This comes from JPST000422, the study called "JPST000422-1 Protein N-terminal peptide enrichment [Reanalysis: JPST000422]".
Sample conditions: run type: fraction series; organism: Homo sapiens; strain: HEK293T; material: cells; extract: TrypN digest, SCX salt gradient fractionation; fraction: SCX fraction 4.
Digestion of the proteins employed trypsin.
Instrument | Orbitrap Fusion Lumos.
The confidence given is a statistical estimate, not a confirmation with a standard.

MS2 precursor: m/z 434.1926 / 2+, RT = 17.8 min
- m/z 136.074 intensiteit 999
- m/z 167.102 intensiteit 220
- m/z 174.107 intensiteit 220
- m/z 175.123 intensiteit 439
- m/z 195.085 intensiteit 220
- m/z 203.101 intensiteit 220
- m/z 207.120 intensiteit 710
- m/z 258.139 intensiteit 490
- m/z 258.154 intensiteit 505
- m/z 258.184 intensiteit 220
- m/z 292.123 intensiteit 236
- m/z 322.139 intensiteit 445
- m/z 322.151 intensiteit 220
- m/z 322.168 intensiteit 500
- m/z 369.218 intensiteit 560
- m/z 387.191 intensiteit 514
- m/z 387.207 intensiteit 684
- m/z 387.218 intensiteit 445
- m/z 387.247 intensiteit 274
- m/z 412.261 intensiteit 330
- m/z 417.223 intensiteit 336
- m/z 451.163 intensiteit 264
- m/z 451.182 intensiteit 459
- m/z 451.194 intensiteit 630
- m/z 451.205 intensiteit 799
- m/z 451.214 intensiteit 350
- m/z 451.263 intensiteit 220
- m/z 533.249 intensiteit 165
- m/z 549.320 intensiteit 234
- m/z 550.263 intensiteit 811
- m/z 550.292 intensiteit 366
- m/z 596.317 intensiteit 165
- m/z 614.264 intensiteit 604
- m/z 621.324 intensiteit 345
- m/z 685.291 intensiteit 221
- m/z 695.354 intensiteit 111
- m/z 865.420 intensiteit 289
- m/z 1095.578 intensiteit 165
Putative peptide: [Gln->pyro-Glu]-QAAYEM[Oxidation]R (confidence 99%)
PTMs: cyclisation to pyroglutamate on the N-terminus and oxidation on M6
Formula: C36H54N10O13S
Calculated mass: 866.3593 Da
Explained intensity: 33%
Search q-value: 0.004
Neutral mass: 866.371 Da
Order taken from the database: Q1-A2
Ions assigned: 136.074 Imm-Y, 550.263 y4-CH4SO, 451.194 y3, 614.264 y4, 387.191 y3-CH4SO, 258.154 y2-CH4SO, 175.123 y1, 685.291 y5, 322.151 y2